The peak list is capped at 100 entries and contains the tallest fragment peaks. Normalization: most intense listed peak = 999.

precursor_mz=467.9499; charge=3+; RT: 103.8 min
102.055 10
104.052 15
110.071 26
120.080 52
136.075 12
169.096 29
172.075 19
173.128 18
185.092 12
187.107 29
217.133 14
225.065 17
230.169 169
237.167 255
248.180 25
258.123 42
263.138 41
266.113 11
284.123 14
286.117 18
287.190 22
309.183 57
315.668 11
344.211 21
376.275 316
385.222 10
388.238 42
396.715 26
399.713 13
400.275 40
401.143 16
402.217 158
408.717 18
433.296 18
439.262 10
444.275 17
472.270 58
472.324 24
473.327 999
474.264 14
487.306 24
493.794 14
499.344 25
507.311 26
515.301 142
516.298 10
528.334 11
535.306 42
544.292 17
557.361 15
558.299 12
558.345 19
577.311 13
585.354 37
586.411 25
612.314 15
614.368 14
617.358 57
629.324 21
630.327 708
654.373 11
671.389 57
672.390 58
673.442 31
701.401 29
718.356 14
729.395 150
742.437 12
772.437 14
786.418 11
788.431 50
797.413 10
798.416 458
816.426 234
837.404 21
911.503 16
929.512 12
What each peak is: y1 +K(+229.16) at 376.28 | y2 +P at 473.33 | y2++ at 237.17 | y3 +L at 586.41 | y4 +S at 673.44 | y6++ +DV at 444.28 | b1 +(+229.16)-G at 287.19 | b2 +D at 402.22 | b3 +I at 515.30 | b4 +D at 630.33 | b5 +V at 729.40 | b6 +S at 816.43 | b7 +L at 929.51 | b4-H2O at 612.31 | b6-H2O at 798.42 | b7-H2O at 911.50 | a3 at 487.31 | a5 at 701.40 | a6 at 788.43 | internal-VS-H2O at 169.10 | internal-VS at 187.11 | tag ion at 230.17
Candidates:
- (+229.16)-GDIDVSLPK(+229.16) (99%)
Mass error: -0.1 ppm
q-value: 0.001
Species: Felis catus
Measured neutral mass: 1400.828 Da
Stretches of unproven order: none

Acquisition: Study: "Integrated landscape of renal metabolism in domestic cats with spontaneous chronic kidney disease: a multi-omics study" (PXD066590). Organism of origin: Felis catus. Sample details: material: kidney cortex. Digestion enzyme: trypsin. Note that the instrument was Orbitrap Fusion Lumos.